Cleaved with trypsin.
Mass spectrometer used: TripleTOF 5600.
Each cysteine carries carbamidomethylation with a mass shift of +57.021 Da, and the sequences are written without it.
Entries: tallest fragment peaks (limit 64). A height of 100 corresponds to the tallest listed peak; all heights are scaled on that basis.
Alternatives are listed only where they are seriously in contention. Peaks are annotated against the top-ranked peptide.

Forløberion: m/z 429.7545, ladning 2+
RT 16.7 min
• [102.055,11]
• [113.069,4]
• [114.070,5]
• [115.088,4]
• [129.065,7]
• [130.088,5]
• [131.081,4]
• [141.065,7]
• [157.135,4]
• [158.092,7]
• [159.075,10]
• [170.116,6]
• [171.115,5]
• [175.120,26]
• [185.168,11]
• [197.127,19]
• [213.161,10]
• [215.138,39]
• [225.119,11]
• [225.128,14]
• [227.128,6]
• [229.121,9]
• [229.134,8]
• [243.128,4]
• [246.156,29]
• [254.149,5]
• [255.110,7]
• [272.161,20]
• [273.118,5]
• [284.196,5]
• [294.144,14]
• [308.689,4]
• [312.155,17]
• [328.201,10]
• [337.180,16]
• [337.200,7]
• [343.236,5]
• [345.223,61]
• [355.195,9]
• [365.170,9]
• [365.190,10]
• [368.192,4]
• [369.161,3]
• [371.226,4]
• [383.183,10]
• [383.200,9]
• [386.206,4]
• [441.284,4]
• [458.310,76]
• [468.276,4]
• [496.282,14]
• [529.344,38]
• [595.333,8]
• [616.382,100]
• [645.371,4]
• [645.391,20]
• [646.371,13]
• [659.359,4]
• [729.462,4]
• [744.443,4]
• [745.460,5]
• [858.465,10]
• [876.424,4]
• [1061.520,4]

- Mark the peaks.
  175.120 y1 | 246.156 y2 | 345.223 y3 | 458.310 y4 | 529.344 y5 | 616.382 y6 | 308.689 y6++ | 729.462 y7 | 158.092 y1-NH3 | 229.134 y2-NH3 | 328.201 y3-NH3 | 441.284 y4-NH3 | 225.119 b2-H2O | 312.155 b3-H2O | 496.282 b5-H2O | 595.333 b6-H2O | 102.055 a1 | 215.138 a2 | 131.081 int(SA-CO) | 141.065 int(SA-H2O) | 159.075 int(SA) | 171.115 int(VA) | 213.161 int(LV) | 254.149 int(LSA-H2O) | 272.161 int(LSA) | 284.196 int(ALV) | 371.226 int(SALV)

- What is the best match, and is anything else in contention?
  ELSALVAR [0.99]